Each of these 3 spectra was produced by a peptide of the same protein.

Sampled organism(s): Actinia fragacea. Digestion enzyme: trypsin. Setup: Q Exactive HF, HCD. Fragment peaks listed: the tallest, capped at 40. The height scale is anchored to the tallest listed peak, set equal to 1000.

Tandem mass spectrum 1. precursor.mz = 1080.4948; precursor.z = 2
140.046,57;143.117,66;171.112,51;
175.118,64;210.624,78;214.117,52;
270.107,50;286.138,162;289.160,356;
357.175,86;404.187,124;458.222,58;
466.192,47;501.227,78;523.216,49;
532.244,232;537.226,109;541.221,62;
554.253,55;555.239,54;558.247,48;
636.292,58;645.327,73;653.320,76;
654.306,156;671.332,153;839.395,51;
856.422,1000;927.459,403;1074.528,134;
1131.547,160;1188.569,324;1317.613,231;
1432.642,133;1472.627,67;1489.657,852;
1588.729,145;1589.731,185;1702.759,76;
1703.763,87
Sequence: GIDATNVGDEGGFAPNIQDNR
Estimated confidence: 0.99
Fragment annotation: 143.117 is a2 | 171.112 is b2 | 175.118 is y1 | 214.117 is int NV | 286.138 is b3 | 289.160 is y2 | 357.175 is b4 | 404.187 is y3 | 458.222 is b5 | 532.244 is y4 | 554.253 is b6-H2O | 555.239 is b6-NH3 | 645.327 is y5 | 653.320 is b7-H2O | 654.306 is b7-NH3 | 671.332 is b7 | 839.395 is y7-NH3 | 856.422 is y7 | 927.459 is y8 | 1074.528 is y9 | 1131.547 is y10 | 1188.569 is y11 | 1317.613 is y12 | 1432.642 is y13 | 1472.627 is y14-NH3 | 1489.657 is y14 | 1588.729 is y15 | 1589.731 is y15 isotope | 1702.759 is y16 | 1703.763 is y16 isotope

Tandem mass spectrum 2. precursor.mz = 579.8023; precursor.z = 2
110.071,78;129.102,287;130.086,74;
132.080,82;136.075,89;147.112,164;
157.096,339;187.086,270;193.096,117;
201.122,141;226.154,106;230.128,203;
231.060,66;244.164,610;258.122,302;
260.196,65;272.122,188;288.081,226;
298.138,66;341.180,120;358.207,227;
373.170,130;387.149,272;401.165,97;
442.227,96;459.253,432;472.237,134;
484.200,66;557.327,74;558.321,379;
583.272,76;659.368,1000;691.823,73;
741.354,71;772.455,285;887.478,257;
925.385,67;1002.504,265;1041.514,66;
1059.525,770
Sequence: VGDDLTVTNPK
Estimated confidence: 0.99
Fragment annotation: 129.102 is a2 | 130.086 is y1-NH3 | 147.112 is y1 | 157.096 is b2 | 201.122 is int TV | 226.154 is y2-H2O | 231.060 is int DD | 244.164 is y2 | 272.122 is b3 | 288.081 is int GDD | 341.180 is y3-NH3 | 358.207 is y3 | 387.149 is b4 | 401.165 is int GDDL | 442.227 is y4-NH3 | 459.253 is y4 | 558.321 is y5 | 583.272 is b6-H2O | 659.368 is y6 | 772.455 is y7 | 887.478 is y8 | 1002.504 is y9 | 1041.514 is y10-H2O | 1059.525 is y10

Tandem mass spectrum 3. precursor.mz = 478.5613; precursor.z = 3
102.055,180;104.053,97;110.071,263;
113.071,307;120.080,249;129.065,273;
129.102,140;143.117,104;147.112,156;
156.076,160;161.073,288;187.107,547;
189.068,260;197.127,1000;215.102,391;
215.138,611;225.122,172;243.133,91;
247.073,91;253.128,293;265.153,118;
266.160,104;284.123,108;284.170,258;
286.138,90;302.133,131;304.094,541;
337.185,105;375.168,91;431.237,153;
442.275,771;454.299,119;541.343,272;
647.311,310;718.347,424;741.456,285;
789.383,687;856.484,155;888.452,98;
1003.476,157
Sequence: EIGMDVAASEFHK
Estimated confidence: 0.99
Fragment annotation: 102.055 is a1 | 104.053 is immonium M | 110.071 is immonium H | 120.080 is immonium F | 129.102 is y1-H2O | 147.112 is y1 | 215.138 is a2 | 225.122 is b2-H2O | 243.133 is b2 | 266.160 is y2-H2O | 284.170 is y2 | 286.138 is int DVA | 304.094 is int GMD | 431.237 is y3 | 647.311 is y5 | 718.347 is y6 | 789.383 is y7 | 888.452 is y8 | 1003.476 is y9

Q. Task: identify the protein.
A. Enolase (LOC116297526, A0A6P8I1G4, Actinia tenebrosa).

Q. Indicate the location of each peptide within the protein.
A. GIDATNVGDEGGFAPNIQDNR (247-267), EIGMDVAASEFHK (287-299), VGDDLTVTNPK (363-373).

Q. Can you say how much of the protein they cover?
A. 45 of 480 residues, which is 9%.